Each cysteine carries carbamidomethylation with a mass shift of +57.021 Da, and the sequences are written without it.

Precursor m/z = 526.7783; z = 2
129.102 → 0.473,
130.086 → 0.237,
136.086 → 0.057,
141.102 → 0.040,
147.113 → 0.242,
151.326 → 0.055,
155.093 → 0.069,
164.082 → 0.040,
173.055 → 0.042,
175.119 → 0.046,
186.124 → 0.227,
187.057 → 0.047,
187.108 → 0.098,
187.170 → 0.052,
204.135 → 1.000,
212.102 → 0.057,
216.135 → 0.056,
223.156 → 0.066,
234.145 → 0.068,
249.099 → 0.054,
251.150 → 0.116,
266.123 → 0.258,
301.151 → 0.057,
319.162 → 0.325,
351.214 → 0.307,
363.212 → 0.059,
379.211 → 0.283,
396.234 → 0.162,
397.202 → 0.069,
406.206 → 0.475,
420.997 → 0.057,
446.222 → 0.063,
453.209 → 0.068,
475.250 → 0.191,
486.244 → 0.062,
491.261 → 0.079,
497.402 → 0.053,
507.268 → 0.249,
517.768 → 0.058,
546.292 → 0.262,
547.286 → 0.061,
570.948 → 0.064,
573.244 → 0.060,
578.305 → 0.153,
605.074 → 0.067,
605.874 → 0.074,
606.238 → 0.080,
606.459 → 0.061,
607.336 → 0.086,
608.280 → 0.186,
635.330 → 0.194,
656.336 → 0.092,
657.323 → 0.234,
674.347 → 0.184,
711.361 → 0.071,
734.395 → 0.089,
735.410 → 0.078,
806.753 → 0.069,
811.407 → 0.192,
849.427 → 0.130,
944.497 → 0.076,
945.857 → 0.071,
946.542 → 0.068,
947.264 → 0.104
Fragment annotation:
- 147.11: y1 +K
- 204.14: y2 +G
- 319.16: y3 +D
- 475.25: y5 +GV
- 546.29: y6 +A
- 674.35: y7 +Q
- 811.41: y8 +H
- 406.21: y8(2+)
- 491.26: y10(2+) +GL
- 379.21: b4
- 507.27: b5 +Q
- 578.31: b6 +A
- 635.33: b7 +G
- 734.40: b8 +V
- 849.43: b9 +D
- 129.10: y1-H2O
- 130.09: y1-NH3
- 186.12: y2-H2O
- 187.11: y2-NH3
- 301.15: y3-H2O
- 656.34: y7-H2O
- 657.32: y7-NH3
- 397.20: y8-H2O(2+)
- 351.21: a4
- 607.34: a7
- 517.77: prec-H2O(2+)
- 173.06: int(DG)
- 223.16: int(LH-CO)
- 251.15: int(LH)
- 266.12: int(HQ)
Top hit: AGLHQAGVDGK [99%]
Modified residues: none
Monoisotopic mass: 1051.5411 Da
Matched intensity: 73%
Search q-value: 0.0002
Observed mass: 1051.542 Da

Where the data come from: For digestion, trypsin was used. The instrument in this experiment was Q Exactive; ions were fragmented by HCD.